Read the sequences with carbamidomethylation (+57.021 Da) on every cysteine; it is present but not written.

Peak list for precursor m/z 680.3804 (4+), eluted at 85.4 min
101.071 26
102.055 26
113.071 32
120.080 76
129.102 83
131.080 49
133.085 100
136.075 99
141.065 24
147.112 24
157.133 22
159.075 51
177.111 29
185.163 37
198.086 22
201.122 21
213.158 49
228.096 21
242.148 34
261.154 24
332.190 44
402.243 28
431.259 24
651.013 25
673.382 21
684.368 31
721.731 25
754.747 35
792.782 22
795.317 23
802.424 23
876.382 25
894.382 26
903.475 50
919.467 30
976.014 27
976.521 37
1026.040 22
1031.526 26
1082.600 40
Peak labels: y4+ at 402.243, y15++ at 919.467, y16++ +L at 976.014, y16+++ at 651.013, y18+++ +LV at 721.731, y19+++ +V at 754.747, b2+ +GT at 159.075, b2-H2O+ at 141.065, b3-H2O+ at 198.086, a2+ at 131.080, int(GAL) at 242.148, immonium E at 102.055, immonium F at 120.080, immonium Y at 136.075, y16++ M+1 at 976.521
First choice: GTGGALVLVLYDKIKEFFHIDIGGR
Match confidence: 90%
Lower-ranked matches: -
PTMs: none
Explained intensity: 41%
Protein match: ADP/ATP translocase 4 (SLC25A31, Q9H0C2)
Protein positions: 291-315
Observed mass: 2717.492 Da

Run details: Organism(s): Homo sapiens. Experimental condition: material: ejaculated spermatozoa. Cleaved with trypsin. Fragmentation type: HCD.